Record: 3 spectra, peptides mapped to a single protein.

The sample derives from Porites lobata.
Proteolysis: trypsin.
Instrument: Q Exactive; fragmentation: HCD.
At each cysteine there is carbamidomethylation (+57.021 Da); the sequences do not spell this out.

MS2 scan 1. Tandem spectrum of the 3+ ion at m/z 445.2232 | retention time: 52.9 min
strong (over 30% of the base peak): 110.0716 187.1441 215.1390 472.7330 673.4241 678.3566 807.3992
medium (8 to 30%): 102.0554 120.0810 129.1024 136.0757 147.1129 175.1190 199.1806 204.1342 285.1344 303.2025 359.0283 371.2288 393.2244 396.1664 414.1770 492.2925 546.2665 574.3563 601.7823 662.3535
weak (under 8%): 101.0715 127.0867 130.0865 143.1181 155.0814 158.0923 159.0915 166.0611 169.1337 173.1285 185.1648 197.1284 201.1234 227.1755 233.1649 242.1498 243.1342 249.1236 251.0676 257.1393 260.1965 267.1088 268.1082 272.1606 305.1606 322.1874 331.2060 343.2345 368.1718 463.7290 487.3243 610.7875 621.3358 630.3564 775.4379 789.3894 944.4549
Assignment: IEFHEGEVAFR
How sure: secure, 99%
Other contenders: none
Assignments: 102.06 [immonium E], 110.07 [immonium H], 120.08 [immonium F], 158.09 [y1-NH3+], 175.12 [y1+], 215.14 [a2+], 243.13 [b2+], 257.14 [int FH-CO], 267.11 [int HE], 285.13 [int FH], 305.16 [y2-NH3+], 322.19 [y2+], 393.22 [y3+], 396.17 [int EFH-H2O], 414.18 [int EFH], 463.73 [y8-H2O++], 472.73 [y8++], 492.29 [y4+], 546.27 [y9++], 601.78 [y10-H2O++], 610.79 [y10++], 621.34 [y5+], 678.36 [y6+], 789.39 [y7-H2O+], 807.40 [y7+], 944.45 [y8+]

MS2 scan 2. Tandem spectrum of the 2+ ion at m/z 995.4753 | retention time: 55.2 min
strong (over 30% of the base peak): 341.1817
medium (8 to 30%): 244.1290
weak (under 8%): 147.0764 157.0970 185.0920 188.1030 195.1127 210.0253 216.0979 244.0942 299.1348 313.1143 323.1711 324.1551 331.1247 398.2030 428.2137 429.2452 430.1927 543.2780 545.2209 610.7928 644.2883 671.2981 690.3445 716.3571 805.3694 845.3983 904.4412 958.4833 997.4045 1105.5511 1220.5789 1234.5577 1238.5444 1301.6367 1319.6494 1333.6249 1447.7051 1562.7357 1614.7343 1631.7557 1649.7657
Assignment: NTTVGKDELFDVQDSPPQ
How sure: secure, 99%
Other contenders: none
Assignments: 147.08 [y1+], 157.10 [int VG], 185.09 [int SP], 188.10 [a2+], 195.11 [int PP], 216.10 [b2+], 244.09 [int QD], 244.13 [y2+], 299.13 [b3-H2O+], 313.11 [int QDS-H2O], 323.17 [y3-H2O+], 324.16 [y3-NH3+], 331.12 [int QDS], 341.18 [y3+], 398.20 [b4-H2O+], 428.21 [y4+], 430.19 [int GKDE], 610.79 [b11++], 671.30 [y6+], 716.36 [b7+], 845.40 [b8+], 958.48 [b9+], 1105.55 [b10+], 1220.58 [b11+], 1301.64 [b12-H2O+], 1319.65 [b12+], 1447.71 [b13+], 1562.74 [b14+], 1631.76 [b15-H2O+], 1649.77 [b15+]

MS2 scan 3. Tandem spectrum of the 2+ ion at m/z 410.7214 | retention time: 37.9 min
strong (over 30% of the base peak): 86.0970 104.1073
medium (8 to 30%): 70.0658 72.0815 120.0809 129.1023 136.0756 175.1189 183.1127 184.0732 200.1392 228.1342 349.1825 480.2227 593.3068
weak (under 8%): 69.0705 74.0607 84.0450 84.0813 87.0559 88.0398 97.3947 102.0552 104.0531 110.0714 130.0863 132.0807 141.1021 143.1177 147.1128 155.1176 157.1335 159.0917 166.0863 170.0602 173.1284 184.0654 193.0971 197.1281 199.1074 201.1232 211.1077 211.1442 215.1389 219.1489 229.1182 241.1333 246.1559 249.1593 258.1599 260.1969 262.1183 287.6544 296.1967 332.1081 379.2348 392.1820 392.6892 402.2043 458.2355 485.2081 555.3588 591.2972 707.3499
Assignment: INLMSSR
How sure: secure, 98%
Other contenders: none
Assignments: 86.10 [immonium L/I], 87.06 [immonium N], 104.05 [immonium M], 175.12 [y1+], 200.14 [a2+], 211.11 [b2-NH3+], 228.13 [b2+], 349.18 [y3+], 402.20 [p-NH3++], 480.22 [y4+], 593.31 [y5+], 707.35 [y6+]

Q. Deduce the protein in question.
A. Fascin-like domain-containing protein (PLOB_00005541, A0ABN8QFW9).

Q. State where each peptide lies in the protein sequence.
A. INLMSSR (146-152), IEFHEGEVAFR (219-229), NTTVGKDELFDVQDSPPQ (249-266).

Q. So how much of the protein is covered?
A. The protein has 499 residues and they cover 36 of them (7%).